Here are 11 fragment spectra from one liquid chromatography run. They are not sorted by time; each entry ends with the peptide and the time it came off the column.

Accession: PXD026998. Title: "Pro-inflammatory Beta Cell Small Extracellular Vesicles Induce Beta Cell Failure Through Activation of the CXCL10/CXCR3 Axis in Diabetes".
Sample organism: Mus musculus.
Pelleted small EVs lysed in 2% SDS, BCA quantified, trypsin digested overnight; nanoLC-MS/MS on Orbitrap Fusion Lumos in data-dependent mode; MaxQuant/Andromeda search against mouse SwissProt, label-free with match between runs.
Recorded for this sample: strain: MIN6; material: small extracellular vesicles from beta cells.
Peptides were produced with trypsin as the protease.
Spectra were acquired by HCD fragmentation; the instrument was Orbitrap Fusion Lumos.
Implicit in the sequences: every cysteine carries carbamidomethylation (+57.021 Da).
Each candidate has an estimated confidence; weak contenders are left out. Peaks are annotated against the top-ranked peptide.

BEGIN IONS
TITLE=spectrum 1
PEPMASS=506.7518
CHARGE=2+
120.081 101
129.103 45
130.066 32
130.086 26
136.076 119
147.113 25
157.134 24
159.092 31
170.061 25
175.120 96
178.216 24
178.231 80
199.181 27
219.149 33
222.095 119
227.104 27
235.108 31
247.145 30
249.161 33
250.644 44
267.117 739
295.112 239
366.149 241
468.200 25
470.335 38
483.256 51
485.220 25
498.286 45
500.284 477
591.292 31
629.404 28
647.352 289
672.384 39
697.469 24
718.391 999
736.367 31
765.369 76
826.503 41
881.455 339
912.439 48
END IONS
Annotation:
- y1 +R, 175.120
- y4 +PLD, 500.284
- y4++, 250.644
- y5 +F, 647.352
- y6 +A, 718.391
- y7 +Y, 881.455
- b2 +MY, 295.112
- b3 +A, 366.149
- y4-NH3, 483.256
- a2, 267.117
- int YA, 235.108
- Imm-F, 120.081
- Imm-Y, 136.076
Top candidate: MYAFPLDR - confident
Retention time: 64.6 min

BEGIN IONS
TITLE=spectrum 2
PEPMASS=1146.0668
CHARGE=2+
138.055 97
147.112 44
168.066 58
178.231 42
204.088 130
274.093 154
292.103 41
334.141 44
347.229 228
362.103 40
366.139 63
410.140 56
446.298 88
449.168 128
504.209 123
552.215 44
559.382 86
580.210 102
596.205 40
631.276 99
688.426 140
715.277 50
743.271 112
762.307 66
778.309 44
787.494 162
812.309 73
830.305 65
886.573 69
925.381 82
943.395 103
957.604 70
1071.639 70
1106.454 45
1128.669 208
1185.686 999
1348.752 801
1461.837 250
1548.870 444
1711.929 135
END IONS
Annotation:
- y1 +K, 147.112
- y3 +TV, 347.229
- y4 +V, 446.298
- y5 +L, 559.382
- y6 +E, 688.426
- y7 +V, 787.494
- y9 +AV, 957.604
- y10 +N, 1071.639
- y11 +G, 1128.669
- y12 +G, 1185.686
- y13 +Y, 1348.752
- y14 +L, 1461.837
- y15 +S, 1548.870
- y16 +Y, 1711.929
- b3 +FAD, 334.141
- b4 +D, 449.168
- b5 +M, 580.210
- b6 +Y, 743.271
- b7 +S, 830.305
- b8 +L, 943.395
- b9 +Y, 1106.454
- b8-H2O, 925.381
- a5, 552.215
- a6, 715.277
- int DDM, 362.103
- int DMY, 410.140
Top candidate: FADDMYSLYGGNAVVELVTVK - confident
Retention time: 91.6 min

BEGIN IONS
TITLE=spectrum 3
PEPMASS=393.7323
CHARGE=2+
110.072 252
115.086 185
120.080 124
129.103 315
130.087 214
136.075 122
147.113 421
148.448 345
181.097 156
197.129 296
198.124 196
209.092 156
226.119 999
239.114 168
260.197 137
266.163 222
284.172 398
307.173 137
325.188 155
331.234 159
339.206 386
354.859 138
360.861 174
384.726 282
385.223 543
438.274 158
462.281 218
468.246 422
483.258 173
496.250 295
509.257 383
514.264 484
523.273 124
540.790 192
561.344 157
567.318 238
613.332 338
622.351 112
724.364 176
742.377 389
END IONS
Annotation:
- y1 +K, 147.113
- y2 +I, 260.197
- y3 +A, 331.234
- y4 +M, 462.281
- y5 +V, 561.344
- b2 +QP, 226.119
- b3 +V, 325.188
- y1-H2O, 129.103
- y1-NH3, 130.087
- b2-NH3, 209.092
- b5-H2O, 509.257
- a2, 198.124
- prec-H2O++, 384.726
- prec-NH3++, 385.223
Top candidate: QPVMAIK - confident
Probable co-eluting peptide: VPQIEVETHK (3+), giving b2 197.129, y2 284.172, b4 438.274, y4 514.264, b5 567.318, y5 613.332, y6 742.377
Retention time: 37.8 min

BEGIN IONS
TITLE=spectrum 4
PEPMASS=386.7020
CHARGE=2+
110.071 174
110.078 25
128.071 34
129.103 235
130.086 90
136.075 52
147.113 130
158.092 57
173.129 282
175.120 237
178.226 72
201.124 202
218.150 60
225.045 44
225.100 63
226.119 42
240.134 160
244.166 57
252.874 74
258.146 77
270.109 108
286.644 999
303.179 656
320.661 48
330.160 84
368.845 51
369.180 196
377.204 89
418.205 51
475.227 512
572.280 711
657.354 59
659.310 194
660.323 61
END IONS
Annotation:
- y1 +R, 175.120
- y2 +Q, 303.179
- y3 +D, 418.205
- y4 +G, 475.227
- y5 +P, 572.280
- y5++, 286.644
- y6 +S, 659.310
- y6++, 330.160
- b2 +IS, 201.124
- y1-NH3, 158.092
- a2, 173.129
- int PGD, 270.109
Top candidate: ISPGDQR - confident
Retention time: 17.0 min

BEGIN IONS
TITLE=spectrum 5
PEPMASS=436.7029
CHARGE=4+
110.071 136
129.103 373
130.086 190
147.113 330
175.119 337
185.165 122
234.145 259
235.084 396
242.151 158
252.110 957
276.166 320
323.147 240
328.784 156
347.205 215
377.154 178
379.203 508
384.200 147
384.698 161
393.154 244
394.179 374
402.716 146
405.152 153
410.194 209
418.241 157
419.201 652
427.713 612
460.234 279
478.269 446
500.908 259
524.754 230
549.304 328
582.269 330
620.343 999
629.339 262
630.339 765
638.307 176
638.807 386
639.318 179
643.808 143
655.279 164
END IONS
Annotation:
- y1 +R, 175.119
- y2 +T, 276.166
- y3 +A, 347.205
- y4 +A, 418.241
- y7++ +RTE, 402.716
- y8++ +D, 460.234
- y9++ +E, 524.754
- y10++ +D, 582.269
- y11++ +L, 638.807
- y13+++ +SH, 500.908
- b11-NH3++, 655.279
- Imm-H, 110.071
Top candidate: ENSHLDEDRTEAATR - confident
Probable co-eluting peptide: NHAAPFSK (2+), giving y1 147.113, y2 234.145, b2 252.110, b3 323.147, y4 478.269, y5 549.304, y6 620.343, b6 638.307
Retention time: 21.4 min

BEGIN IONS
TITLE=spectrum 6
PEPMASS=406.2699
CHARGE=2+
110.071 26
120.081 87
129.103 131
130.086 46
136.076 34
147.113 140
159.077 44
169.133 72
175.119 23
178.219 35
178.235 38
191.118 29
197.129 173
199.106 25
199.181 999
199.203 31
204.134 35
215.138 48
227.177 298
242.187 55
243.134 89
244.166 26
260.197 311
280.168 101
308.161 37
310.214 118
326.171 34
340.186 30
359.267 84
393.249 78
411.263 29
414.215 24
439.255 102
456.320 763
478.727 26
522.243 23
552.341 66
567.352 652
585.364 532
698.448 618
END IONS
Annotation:
- y1 +K, 147.113
- y2 +L, 260.197
- y3 +V, 359.267
- y4 +P, 456.320
- y5 +E, 585.364
- y6 +L, 698.448
- b2 +LL, 227.177
- b5 +EPV, 552.341
- y1-H2O, 129.103
- y1-NH3, 130.086
- y2-H2O, 242.187
- y5-H2O, 567.352
- a2, 199.181
- int PV-CO, 169.133
- int PV, 197.129
- int LE-CO, 215.138
- int LE, 243.134
- int EPV-H2O, 308.161
- int PVL, 310.214
- int EPV, 326.171
- int LEP, 340.186
- int LEPV, 439.255
Top candidate: LLEPVLK - confident
Retention time: 55.3 min

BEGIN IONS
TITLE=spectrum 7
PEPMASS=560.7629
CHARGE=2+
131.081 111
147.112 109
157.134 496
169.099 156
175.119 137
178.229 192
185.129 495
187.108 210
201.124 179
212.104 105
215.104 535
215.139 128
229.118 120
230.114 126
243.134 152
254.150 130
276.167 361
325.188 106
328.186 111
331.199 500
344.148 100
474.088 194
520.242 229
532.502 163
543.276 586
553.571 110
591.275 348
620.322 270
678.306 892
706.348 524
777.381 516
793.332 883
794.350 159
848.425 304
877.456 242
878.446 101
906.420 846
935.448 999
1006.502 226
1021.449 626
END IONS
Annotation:
- y1 +R, 175.119
- y2 +T, 276.167
- y4 +ED, 520.242
- y5 +A, 591.275
- y6 +S, 678.306
- y7 +D, 793.332
- y8 +L, 906.420
- y9 +D, 1021.449
- b2 +VD, 215.104
- b3 +L, 328.186
- a2, 187.108
- int DL-CO, 201.124
- int DL, 229.118
- int DLD, 344.148
Top candidate: VDLDSAEDTR - confident
Retention time: 34.1 min

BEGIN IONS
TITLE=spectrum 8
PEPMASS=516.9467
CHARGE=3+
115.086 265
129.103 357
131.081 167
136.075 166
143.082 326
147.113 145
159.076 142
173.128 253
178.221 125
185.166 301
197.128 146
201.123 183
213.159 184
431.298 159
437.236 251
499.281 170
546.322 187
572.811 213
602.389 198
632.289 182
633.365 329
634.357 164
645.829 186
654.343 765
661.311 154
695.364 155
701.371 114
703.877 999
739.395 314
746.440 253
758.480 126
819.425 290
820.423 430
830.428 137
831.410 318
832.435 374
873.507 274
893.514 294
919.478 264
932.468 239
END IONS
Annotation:
- y1 +K, 147.113
- y4 +GVK, 431.298
- y5 +D, 546.322
- y6 +S, 633.365
- y7 +I, 746.440
- y8 +F, 893.514
- y10++ +NH, 572.811
- y11++ +Y, 654.343
- y12++ +V, 703.877
- y13++ +A, 739.395
- b2 +AA, 143.082
- y1-H2O, 129.103
- y11-NH3++, 645.829
- y12-NH3++, 695.364
- a2, 115.086
- int IS-CO, 173.128
- int IS, 201.123
- Imm-Y, 136.075
Top candidate: AAVYNHFISDGVKK - confident
Retention time: 42.0 min

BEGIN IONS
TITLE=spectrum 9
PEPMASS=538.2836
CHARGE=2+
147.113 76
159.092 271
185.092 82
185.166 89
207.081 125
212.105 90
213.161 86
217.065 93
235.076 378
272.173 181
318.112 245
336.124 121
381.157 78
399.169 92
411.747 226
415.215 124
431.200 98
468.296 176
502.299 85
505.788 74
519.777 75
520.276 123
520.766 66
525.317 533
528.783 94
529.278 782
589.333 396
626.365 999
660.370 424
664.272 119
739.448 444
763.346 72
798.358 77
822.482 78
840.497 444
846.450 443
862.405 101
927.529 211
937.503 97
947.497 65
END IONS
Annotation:
- y1 +K, 147.113
- y4 +NQL, 502.299
- y5 +S, 589.333
- y6 +A, 660.370
- y7 +W, 846.450
- y8 +T, 947.497
- y7-NH3++, 415.215
- b2-H2O, 212.105
- b3-NH3, 399.169
- b7-H2O, 798.358
- prec-H2O++, 529.278
- Imm-W, 159.092
Top candidate: QTWASNQLK - confident
Probable co-eluting peptide: M[+15.9949]STITGPVPR (2+), giving b2 235.076, y2 272.173, b3 336.124, y4 468.296, y5 525.317, y6 626.365, y7 739.448, y8 840.497, y9 927.529
Retention time: 37.9 min

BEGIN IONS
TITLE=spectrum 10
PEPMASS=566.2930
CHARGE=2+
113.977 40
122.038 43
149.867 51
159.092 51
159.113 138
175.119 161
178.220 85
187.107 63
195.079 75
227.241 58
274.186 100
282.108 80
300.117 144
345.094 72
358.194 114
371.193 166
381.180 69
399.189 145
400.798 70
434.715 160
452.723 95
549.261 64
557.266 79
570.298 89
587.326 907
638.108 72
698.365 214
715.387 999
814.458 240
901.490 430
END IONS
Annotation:
- y1 +R, 175.119
- y2 +V, 274.186
- y5 +GQQ, 587.326
- y6 +Q, 715.387
- y6++, 358.194
- y7 +V, 814.458
- y8 +S, 901.490
- y5-NH3, 570.298
- y6-NH3, 698.365
- b3-H2O, 300.117
- b4-H2O, 399.189
- int SV-CO, 159.113
- int SV, 187.107
Top candidate: ETSVQGQQVR - confident
Retention time: 20.5 min

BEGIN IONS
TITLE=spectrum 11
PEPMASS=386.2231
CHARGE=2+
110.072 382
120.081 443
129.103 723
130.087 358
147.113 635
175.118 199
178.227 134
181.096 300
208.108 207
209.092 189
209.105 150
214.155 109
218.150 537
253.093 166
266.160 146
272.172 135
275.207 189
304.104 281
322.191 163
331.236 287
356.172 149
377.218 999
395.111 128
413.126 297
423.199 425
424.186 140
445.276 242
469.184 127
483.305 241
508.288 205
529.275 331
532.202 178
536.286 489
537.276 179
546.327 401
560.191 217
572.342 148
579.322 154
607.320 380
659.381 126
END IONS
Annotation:
- y1 +K, 147.113
- y2 +A, 218.150
- y3 +L, 331.236
- y4 +N, 445.276
- y5 +T, 546.327
- y6++ +P, 322.191
- y1-H2O, 129.103
- y1-NH3, 130.087
- b2-H2O, 208.108
- b2-NH3, 209.092
- b4-H2O, 423.199
- b4-NH3, 424.186
- b5-H2O, 536.286
- b5-NH3, 537.276
- b6-H2O, 607.320
- prec-H2O++, 377.218
Top candidate: QPTNLAK - confident
Retention time: 19.0 min